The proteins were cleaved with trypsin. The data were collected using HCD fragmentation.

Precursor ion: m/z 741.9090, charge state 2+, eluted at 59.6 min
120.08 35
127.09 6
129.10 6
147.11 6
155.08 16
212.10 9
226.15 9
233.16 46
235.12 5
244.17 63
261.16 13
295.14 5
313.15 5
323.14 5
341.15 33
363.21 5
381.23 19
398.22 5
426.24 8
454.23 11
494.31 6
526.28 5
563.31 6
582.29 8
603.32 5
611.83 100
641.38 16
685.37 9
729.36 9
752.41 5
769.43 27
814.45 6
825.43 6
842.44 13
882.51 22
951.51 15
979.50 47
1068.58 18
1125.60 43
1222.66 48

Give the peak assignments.
* 147.11 = y1
* 244.17 = y2
* 381.23 = y3
* 494.31 = y4
* 641.38 = y5
* 769.43 = y6
* 882.51 = y7
* 1068.58 = y9
* 1125.60 = y10
* 563.31 = y10++
* 1222.66 = y11
* 611.83 = y11++
* 685.37 = y12++
* 261.16 = b2
* 842.44 = b8
* 129.10 = y1-H2O
* 226.15 = y2-H2O
* 363.21 = y3-H2O
* 752.41 = y6-NH3
* 526.28 = y9-NH3++
* 603.32 = y11-NH3++
* 825.43 = b8-NH3
* 233.16 = a2
* 814.45 = a8
* 127.09 = int. PG-CO
* 155.08 = int. PG
* 212.10 = int. PGG
* 235.12 = int. HP
* 341.15 = int. PGGE
* 398.22 = int. FLH
* 454.23 = int. PGGEI
* 582.29 = int. PGGEIQ
* 120.08 = immonium F

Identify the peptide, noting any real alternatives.
* IFPGGEIQFLHPK (0.99)

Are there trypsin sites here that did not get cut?
Zero missed sites.

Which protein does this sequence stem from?
Photosystem I reaction center subunit II (psaD, A0A0R6LUL9, Undaria pinnatifida), residues 86 to 98; the same sequence is also encoded elsewhere (other genes: 1).

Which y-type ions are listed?
y1, y2, y3, y4, y5, y6, y7, y9, y10, y11 and y12.

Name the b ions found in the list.
b2 and b8.